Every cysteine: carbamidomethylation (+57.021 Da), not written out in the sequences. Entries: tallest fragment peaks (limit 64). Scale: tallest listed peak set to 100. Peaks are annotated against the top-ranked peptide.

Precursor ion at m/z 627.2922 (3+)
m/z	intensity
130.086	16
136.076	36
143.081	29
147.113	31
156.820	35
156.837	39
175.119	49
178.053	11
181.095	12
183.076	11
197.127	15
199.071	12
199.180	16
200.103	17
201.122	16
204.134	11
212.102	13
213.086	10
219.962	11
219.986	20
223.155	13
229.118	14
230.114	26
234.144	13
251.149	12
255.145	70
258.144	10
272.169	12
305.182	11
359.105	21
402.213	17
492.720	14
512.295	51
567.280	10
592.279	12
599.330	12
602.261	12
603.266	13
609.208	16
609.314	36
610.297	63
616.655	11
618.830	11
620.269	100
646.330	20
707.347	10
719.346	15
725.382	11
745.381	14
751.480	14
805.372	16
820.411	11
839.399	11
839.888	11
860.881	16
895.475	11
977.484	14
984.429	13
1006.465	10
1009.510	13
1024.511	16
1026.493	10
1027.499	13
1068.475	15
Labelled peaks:
y(1) 147.113
y(5) 620.269
y(6) 719.346
y(9) 1068.475
y(10)++ 603.266
y(13)++ 805.372
b(2) 143.081
y(1)-NH3 130.086
y(2)-H2O 258.144
y(5)-H2O 602.261
y(14)-NH3++ 860.881
Candidates:
#1 AAQEFKHDSFVPCSEK (0.90)
Modifications: only the fixed ones
Formula: C82H122N22O27S
Theoretical neutral mass: 1878.8570 Da
Intensity explained: 22%
Bond coverage: 7 of 15
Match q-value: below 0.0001
Source protein: ARF GTPase-activating protein GIT1 (GIT1, Q9Y2X7)
Location: 662-677
Taxon: Homo sapiens
Observed mass: 1878.855 Da
Order taken from the database: E4-K6, D8-F10, P12-E15

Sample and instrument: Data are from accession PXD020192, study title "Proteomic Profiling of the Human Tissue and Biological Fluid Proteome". Organism of origin: Homo sapiens. The proteins underwent trypsin digestion. MS2 spectra: HCD, acquired on Q Exactive HF.